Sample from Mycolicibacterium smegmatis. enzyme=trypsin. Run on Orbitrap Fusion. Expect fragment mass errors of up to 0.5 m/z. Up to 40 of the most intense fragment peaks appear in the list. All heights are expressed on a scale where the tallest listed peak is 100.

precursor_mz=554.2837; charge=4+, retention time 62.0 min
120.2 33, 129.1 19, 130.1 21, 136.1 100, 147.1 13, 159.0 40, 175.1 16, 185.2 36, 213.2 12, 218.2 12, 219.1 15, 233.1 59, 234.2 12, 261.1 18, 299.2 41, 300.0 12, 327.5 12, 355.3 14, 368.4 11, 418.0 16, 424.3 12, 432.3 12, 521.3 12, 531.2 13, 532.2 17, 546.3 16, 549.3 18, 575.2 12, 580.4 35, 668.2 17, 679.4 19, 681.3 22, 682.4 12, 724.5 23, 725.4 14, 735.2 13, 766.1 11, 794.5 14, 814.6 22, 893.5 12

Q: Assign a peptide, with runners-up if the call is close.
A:
#1 FLYYPAENHWVLTPQHAK (prob. 99%)

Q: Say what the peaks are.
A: 147.1 y1, 218.2 y2, 355.3 y3, 580.4 y5, 681.3 y6, 794.5 y7, 893.5 y8, 766.1 y13^2, 814.6 y14^2, 261.1 b2, 424.3 b3, 129.1 y1-H2O, 130.1 y1-NH3, 233.1 a2, 120.2 F immonium, 136.1 Y immonium, 159.0 W immonium, 682.4 y6 isotope

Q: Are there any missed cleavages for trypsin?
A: No.

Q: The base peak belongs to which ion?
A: The signal at m/z 136.1 is annotated Y immonium: the immonium ion of tyrosine.

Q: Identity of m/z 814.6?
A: That's y14^2 at m/z 814.6, in other words the last 14 residues (PAENHWVLTPQHAK), charge 2+.